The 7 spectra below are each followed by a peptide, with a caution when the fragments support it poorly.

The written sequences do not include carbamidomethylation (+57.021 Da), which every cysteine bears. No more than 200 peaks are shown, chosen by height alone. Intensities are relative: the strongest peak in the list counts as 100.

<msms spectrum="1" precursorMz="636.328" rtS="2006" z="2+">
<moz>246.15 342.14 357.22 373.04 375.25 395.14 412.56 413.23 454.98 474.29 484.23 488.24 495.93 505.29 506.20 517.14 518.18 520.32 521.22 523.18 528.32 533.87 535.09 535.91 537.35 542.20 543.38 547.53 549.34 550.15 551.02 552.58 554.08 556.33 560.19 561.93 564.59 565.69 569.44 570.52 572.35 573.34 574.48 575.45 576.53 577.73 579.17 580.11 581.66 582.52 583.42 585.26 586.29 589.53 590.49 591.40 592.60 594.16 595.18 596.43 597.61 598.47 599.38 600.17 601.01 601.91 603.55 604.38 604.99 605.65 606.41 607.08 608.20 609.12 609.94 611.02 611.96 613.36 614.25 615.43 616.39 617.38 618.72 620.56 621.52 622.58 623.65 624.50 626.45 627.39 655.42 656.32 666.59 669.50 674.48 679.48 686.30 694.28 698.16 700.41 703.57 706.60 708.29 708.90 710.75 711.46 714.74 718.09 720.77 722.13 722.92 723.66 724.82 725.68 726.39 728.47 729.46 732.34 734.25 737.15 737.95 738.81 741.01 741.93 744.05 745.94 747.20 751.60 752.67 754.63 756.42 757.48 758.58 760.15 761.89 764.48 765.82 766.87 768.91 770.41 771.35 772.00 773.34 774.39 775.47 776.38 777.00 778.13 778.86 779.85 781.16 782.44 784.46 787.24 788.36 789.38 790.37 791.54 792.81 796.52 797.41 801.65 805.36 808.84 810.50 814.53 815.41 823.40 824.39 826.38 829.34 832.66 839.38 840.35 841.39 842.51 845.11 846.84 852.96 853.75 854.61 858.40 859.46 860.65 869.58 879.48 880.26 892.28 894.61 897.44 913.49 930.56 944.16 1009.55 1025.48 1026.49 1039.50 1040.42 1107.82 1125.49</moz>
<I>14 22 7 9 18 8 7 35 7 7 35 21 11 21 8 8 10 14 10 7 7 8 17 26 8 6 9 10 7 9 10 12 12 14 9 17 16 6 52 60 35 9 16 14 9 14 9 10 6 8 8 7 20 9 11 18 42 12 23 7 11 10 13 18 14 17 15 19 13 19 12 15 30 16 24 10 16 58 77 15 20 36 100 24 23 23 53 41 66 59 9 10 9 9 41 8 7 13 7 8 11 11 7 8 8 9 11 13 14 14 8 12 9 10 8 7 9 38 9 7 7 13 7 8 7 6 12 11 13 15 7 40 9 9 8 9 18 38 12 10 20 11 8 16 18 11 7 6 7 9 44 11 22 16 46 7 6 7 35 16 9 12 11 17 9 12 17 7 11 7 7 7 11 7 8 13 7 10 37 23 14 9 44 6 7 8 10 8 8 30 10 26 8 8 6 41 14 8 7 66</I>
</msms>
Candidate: (fo)-ALEAANGELEVK
Match probability: 85%
Not ruled out: something else (15%)
Theoretical neutral mass: 1270.6405 Da; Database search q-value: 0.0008; Protein match: Keratin, type I cytoskeletal 19 (KRT19, P08727)
What each peak is: [(246.15, "y2"), (342.14, "b3"), (357.22, "y3-H2O"), (375.25, "y3"), (413.23, "b4"), (484.23, "b5"), (488.24, "y4"), (599.38, "y5-H2O"), (617.38, "y5"), (655.42, "b7"), (674.48, "y6"), (784.46, "b8"), (788.36, "y7"), (789.38, "y7 13C"), (841.39, "y8-H2O"), (859.46, "y8"), (860.65, "y8 13C"), (879.48, "b9-H2O"), (897.44, "b9"), (930.56, "y9"), (1026.49, "b10"), (1125.49, "b11")]

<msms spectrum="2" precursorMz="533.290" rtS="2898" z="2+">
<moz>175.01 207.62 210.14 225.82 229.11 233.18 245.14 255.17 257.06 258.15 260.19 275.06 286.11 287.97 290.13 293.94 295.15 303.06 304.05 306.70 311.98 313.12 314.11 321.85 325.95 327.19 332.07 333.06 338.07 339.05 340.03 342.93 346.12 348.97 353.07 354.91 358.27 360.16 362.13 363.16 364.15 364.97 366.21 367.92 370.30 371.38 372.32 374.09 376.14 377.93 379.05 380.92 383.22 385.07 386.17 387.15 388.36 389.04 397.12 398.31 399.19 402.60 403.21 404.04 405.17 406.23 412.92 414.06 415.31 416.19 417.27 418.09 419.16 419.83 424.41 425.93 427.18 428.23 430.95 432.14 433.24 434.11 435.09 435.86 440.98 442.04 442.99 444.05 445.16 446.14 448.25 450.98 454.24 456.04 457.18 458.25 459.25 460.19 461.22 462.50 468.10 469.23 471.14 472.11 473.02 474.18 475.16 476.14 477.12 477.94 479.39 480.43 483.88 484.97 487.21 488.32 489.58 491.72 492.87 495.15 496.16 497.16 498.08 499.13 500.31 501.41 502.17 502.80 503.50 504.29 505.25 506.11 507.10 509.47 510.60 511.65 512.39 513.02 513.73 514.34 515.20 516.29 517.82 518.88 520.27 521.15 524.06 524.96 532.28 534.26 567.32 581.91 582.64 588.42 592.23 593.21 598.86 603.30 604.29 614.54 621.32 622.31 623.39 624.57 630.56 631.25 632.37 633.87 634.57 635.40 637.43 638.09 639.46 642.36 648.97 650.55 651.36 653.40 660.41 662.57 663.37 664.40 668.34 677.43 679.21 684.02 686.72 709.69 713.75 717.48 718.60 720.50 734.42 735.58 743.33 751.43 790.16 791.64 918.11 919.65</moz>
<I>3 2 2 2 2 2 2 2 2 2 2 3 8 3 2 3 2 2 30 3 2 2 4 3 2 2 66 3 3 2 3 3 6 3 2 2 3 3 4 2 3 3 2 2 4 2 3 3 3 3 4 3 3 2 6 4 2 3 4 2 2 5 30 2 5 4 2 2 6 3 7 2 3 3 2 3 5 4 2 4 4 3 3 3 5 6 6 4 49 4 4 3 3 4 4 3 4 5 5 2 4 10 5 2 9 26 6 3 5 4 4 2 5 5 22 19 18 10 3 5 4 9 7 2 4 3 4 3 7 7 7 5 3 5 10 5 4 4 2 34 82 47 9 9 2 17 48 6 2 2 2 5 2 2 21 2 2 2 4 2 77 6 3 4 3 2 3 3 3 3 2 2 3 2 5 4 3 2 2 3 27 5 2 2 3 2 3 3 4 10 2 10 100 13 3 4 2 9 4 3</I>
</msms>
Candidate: none found

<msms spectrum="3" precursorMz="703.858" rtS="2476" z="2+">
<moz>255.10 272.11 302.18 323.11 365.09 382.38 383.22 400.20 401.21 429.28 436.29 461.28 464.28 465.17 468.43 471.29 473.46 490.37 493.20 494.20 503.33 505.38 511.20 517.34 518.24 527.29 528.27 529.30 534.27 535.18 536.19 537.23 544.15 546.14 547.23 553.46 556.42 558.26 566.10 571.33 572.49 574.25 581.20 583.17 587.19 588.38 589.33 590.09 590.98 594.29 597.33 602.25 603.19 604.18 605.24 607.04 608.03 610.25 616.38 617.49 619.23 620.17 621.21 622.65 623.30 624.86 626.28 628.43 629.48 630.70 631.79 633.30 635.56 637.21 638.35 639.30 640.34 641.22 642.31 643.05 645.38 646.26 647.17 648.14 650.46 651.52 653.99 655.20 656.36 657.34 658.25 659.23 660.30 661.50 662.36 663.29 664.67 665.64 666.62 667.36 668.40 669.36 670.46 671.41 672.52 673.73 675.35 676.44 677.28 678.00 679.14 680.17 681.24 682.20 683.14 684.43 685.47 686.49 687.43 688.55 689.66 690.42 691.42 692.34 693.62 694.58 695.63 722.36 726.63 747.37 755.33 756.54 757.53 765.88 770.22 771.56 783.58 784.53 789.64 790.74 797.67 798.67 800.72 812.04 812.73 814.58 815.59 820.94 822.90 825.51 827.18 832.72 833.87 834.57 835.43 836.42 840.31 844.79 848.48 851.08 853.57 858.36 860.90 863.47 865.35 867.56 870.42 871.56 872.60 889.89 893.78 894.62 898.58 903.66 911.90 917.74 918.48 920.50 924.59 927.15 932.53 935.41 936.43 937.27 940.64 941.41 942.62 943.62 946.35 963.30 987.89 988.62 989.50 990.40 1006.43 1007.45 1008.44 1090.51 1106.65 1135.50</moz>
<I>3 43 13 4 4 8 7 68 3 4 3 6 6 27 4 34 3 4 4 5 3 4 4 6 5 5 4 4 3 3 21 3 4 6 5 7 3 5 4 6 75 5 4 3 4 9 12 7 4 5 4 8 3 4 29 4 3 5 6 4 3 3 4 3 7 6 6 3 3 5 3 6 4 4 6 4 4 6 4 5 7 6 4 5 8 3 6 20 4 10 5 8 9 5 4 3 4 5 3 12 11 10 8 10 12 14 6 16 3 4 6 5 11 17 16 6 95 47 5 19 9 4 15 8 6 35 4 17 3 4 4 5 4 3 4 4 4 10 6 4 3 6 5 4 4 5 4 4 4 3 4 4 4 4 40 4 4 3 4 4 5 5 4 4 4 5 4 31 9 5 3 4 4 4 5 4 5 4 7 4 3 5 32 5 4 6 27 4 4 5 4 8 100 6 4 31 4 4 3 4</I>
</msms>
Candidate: (fo)-CLYASVLTAQPR
Match probability: 90%
Not ruled out: -
Theoretical neutral mass: 1405.7024 Da; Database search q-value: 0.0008; Protein match: Elongation factor 2 (EEF2, P13639)
What each peak is: [(272.11, "y2"), (302.18, "b2"), (400.20, "y3"), (401.21, "y3 13C"), (465.17, "b3"), (471.29, "y4"), (536.19, "b4"), (537.23, "b4 13C"), (572.49, "y5"), (605.24, "b5-H2O"), (623.30, "b5"), (685.47, "y6"), (686.49, "y6 13C"), (694.58, "parent-H2O(2+)"), (722.36, "b6"), (784.53, "y7"), (835.43, "b7"), (836.42, "b7 13C"), (871.56, "y8"), (872.60, "y8 13C"), (918.48, "b8-H2O"), (924.59, "y9-H2O"), (936.43, "b8"), (937.27, "b8 13C"), (942.62, "y9"), (943.62, "y9 13C"), (989.50, "b9-H2O"), (990.40, "b9-H2O 13C"), (1007.45, "b9"), (1008.44, "b9 13C")]

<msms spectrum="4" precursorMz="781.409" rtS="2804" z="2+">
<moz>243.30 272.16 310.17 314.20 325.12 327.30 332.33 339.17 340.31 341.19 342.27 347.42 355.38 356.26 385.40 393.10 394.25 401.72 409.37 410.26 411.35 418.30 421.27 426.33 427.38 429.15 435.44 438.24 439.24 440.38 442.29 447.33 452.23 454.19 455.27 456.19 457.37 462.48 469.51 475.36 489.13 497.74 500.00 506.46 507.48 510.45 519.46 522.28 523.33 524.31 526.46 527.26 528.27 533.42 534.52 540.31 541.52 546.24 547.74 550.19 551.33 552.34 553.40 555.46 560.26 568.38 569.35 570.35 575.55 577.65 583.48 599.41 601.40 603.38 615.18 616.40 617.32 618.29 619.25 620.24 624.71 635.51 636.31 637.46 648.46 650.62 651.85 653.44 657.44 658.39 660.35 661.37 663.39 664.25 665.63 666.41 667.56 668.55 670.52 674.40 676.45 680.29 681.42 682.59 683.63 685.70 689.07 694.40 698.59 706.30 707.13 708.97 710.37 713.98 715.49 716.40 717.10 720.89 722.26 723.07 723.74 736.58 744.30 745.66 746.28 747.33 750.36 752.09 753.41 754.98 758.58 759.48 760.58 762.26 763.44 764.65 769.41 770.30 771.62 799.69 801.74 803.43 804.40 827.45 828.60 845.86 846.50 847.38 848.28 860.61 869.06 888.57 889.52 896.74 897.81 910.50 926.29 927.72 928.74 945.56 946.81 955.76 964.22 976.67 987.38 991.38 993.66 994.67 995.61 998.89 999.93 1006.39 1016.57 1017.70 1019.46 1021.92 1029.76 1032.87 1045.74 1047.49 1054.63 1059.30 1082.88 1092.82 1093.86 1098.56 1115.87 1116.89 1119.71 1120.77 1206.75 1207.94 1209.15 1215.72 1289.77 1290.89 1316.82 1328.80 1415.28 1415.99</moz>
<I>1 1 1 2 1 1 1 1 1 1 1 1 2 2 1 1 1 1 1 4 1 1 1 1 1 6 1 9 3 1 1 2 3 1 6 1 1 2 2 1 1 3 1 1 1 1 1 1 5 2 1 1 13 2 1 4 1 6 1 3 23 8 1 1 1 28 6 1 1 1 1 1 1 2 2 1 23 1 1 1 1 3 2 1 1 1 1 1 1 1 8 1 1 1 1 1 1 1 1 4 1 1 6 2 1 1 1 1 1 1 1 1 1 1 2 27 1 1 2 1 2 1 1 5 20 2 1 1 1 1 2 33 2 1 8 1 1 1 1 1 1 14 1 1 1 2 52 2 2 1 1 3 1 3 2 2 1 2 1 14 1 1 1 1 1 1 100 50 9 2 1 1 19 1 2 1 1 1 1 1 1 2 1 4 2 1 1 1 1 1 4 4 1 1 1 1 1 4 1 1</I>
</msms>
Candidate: unidentified

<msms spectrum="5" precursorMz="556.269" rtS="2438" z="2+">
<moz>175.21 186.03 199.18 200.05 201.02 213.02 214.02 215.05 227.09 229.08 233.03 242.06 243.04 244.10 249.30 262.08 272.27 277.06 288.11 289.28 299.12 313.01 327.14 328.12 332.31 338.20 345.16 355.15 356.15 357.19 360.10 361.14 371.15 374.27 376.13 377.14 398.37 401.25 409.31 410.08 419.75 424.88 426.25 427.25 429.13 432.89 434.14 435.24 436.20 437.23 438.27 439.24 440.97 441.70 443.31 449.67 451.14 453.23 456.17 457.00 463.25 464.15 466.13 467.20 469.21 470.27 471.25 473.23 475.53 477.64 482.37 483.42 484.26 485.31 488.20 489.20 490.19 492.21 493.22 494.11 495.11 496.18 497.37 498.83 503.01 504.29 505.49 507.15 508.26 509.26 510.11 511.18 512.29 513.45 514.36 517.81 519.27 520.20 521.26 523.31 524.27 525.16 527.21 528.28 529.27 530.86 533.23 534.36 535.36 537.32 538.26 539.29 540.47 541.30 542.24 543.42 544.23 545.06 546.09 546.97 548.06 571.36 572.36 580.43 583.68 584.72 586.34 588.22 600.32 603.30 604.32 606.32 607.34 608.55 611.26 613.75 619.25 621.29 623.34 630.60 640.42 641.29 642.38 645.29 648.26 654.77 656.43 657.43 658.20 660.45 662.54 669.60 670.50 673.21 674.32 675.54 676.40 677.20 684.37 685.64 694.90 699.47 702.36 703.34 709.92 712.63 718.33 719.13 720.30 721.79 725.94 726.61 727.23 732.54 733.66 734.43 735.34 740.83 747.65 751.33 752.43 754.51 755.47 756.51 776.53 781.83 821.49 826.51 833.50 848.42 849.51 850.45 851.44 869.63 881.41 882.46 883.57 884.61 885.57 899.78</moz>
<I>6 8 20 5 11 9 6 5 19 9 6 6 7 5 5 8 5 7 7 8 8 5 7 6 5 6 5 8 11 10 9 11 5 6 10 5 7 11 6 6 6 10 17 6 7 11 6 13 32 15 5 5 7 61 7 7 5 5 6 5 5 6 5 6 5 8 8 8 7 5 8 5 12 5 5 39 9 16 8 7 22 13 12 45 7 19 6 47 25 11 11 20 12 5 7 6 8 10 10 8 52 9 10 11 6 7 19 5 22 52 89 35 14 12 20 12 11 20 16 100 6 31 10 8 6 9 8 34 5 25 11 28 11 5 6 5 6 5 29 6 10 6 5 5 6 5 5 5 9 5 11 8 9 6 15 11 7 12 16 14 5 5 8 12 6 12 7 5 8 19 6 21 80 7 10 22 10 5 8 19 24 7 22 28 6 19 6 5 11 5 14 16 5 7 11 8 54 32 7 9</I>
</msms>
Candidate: (fo)-SPFEVYVDK
Match probability: 90%
Not ruled out: -
Theoretical neutral mass: 1110.5233 Da; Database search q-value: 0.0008; Protein match: Filamin-A (FLNA, P21333)
What each peak is: [(213.02, "b2"), (262.08, "y2"), (360.10, "b3"), (361.14, "y3"), (489.20, "b4"), (490.19, "b4 13C"), (498.83, "y8(2+)"), (524.27, "y4"), (525.16, "y4 13C"), (546.97, "parent-H2O(2+)"), (588.22, "b5"), (606.32, "y5-NH3"), (607.34, "y5-NH3 13C"), (623.34, "y5"), (751.33, "b6"), (752.43, "y6"), (850.45, "b7"), (851.44, "b7 13C")]

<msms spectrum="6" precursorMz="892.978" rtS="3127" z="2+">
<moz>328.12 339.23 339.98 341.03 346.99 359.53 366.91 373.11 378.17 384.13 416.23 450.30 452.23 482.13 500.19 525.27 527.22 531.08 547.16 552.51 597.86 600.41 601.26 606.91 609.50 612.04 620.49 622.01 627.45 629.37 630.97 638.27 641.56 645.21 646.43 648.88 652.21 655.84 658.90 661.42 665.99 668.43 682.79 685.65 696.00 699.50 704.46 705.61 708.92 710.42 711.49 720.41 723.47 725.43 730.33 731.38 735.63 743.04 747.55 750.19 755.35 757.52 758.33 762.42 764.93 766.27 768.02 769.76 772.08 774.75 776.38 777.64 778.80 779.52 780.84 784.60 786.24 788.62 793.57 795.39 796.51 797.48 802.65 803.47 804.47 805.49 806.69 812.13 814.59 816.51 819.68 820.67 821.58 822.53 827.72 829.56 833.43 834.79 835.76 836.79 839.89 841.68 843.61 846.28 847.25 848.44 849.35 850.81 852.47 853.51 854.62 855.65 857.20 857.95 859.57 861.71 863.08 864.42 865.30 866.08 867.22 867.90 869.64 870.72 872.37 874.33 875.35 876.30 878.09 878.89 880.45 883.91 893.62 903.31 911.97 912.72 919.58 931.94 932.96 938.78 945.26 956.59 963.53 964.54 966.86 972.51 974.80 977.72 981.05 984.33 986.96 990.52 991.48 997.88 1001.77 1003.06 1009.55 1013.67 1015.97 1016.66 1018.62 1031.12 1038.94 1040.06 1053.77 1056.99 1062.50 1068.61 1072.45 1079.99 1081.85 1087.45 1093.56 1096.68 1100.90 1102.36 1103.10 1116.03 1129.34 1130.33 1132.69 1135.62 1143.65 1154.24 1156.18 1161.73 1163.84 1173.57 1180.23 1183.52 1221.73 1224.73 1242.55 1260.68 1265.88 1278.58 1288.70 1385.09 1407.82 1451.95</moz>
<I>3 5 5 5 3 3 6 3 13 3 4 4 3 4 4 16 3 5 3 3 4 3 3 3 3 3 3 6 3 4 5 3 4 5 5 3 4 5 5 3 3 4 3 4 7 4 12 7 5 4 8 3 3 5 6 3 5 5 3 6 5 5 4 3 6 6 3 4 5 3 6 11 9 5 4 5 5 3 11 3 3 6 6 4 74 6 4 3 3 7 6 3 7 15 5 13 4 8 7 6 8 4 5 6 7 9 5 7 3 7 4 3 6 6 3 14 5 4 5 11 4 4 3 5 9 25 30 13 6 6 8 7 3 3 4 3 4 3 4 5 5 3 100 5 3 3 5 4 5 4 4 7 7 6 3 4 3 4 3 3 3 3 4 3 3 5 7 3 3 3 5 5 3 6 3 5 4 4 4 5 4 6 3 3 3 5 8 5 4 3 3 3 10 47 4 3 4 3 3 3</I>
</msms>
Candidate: (fo)-VSYFPTVPGVYIVSTK
Match probability: 85%
Not ruled out: something else (15%)
Theoretical neutral mass: 1783.9396 Da; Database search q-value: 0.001; Protein match: Filamin-B (FLNB, O75369)
What each peak is: [(378.17, "b3"), (525.27, "b4"), (704.46, "y13(2+)"), (710.42, "y6"), (804.47, "b7-H2O"), (805.49, "b7-H2O 13C"), (822.53, "b7"), (829.56, "y15(2+)"), (848.44, "y8-H2O"), (849.35, "y8-H2O 13C"), (963.53, "y9"), (964.54, "y9 13C"), (1260.68, "y12"), (1407.82, "y13")]

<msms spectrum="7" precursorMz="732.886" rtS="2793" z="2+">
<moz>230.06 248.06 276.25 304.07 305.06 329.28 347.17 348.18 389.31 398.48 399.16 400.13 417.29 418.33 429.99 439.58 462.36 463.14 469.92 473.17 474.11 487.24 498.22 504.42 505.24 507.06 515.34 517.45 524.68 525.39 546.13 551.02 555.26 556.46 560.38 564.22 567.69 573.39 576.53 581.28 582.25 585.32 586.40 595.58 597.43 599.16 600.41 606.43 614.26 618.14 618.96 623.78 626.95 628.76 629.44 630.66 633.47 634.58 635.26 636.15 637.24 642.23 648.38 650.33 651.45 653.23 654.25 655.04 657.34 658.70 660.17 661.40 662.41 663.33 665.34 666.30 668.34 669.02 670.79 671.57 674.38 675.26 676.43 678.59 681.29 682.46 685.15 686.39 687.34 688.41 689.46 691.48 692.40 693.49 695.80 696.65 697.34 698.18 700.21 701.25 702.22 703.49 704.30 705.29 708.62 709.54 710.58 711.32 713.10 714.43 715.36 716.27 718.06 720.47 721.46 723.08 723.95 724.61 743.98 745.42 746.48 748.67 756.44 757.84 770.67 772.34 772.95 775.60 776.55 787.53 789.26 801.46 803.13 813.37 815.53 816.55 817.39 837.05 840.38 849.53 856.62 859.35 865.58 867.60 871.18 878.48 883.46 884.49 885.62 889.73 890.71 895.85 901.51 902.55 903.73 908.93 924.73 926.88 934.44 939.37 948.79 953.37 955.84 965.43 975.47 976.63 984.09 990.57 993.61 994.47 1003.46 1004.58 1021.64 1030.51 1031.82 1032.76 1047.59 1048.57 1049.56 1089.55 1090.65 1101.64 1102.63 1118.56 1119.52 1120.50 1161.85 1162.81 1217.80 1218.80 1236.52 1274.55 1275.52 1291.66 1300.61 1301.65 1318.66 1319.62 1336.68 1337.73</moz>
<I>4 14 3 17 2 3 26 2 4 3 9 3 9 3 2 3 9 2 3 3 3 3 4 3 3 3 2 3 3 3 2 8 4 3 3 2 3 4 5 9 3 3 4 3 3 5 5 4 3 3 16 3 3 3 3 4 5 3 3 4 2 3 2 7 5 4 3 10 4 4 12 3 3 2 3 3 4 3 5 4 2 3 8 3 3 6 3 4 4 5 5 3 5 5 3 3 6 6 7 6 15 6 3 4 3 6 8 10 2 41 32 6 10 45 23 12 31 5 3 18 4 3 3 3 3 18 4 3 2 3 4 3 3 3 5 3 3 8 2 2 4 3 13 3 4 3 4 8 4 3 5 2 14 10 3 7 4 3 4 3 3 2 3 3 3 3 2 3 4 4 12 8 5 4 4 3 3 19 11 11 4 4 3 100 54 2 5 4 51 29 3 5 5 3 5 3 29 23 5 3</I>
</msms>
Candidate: (fo)-QFLFRPWDVTK
Match probability: 90%
Not ruled out: -
Theoretical neutral mass: 1463.7561 Da; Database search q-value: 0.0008; Protein match: Ubiquitin-like modifier-activating enzyme 1 (UBA1, P22314)
What each peak is: [(248.06, "y2"), (304.07, "b2"), (347.17, "y3"), (399.16, "b3-H2O"), (417.29, "b3"), (418.33, "b3 13C"), (462.36, "y4"), (564.22, "b4"), (581.28, "y9(2+)"), (648.38, "y5"), (655.04, "y10(2+)"), (720.47, "b5"), (721.46, "b5 13C"), (723.95, "parent-H2O(2+)"), (745.42, "y6"), (746.48, "y6 13C"), (901.51, "y7"), (902.55, "y7 13C"), (1003.46, "b7"), (1004.58, "b7 13C"), (1048.57, "y8"), (1049.56, "y8 13C"), (1118.56, "b8"), (1119.52, "b8 13C"), (1217.80, "b9"), (1218.80, "b9 13C"), (1318.66, "b10"), (1319.62, "b10 13C")]

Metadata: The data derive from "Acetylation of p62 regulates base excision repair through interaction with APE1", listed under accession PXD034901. The biological source of the sample is Homo sapiens. The study examines how acetylation of the autophagy adaptor p62 supports base excision repair through interaction with APE1. Proteins interacting with Flag-tagged acetylation-mimic p62 (K264Q) were purified from human cells and identified by LC-MS/MS. Experimental condition: material: cells; genotype: Flag-p62 K264Q (acetylation-mimic) expression; treatment: pull-down bait Flag-p62-K264Q; extract: Flag-M2 affinity purification. Proteolytic enzyme: trypsin. Fragmentation: CID; instrument: LTQ Orbitrap Elite. Fragment masses are of low resolution, good to about 0.5 m/z.